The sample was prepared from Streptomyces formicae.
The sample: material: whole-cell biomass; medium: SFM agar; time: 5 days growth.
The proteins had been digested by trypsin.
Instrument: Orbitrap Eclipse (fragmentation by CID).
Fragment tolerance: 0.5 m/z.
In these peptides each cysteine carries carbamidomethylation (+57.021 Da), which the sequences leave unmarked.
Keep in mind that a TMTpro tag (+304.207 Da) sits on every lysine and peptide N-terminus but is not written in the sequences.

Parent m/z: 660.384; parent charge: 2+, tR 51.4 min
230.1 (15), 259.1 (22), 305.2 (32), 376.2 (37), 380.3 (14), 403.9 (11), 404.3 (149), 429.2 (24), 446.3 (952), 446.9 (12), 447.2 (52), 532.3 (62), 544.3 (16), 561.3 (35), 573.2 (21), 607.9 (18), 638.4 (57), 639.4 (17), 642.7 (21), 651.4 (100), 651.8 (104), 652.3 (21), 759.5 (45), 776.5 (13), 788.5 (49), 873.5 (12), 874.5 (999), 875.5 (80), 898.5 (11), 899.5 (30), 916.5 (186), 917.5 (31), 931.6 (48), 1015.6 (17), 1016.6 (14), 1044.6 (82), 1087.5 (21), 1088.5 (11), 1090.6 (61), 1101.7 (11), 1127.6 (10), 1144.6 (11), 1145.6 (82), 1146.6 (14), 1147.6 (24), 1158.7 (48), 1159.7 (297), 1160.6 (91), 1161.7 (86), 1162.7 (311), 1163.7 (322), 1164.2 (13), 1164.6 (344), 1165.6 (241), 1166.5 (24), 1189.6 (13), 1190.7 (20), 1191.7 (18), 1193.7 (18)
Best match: VQQVDGITR, very strong, 99%
Mods: only the fixed ones | Elemental formula: C50[13C]7H99N15[15N]2O18 | Calculated mass: 1318.7530 Da | Explained intensity: 55% | Bond coverage: 7 of 8 | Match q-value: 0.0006
Fragment annotation:
m/z 259.1: y2-NH3
m/z 376.2: a1
m/z 404.3: b1
m/z 429.2: y4-NH3
m/z 446.3: y4
m/z 532.3: b2
m/z 561.3: y5
m/z 651.4: precursor-H2O 2+
m/z 759.5: b4
m/z 788.5: y7
m/z 874.5: b5
m/z 875.5: b5 13C
m/z 899.5: y8-NH3
m/z 916.5: y8
m/z 917.5: y8 13C
m/z 931.6: b6
m/z 1044.6: b7
m/z 1127.6: b8-H2O
m/z 1145.6: b8
m/z 1146.6: b8 13C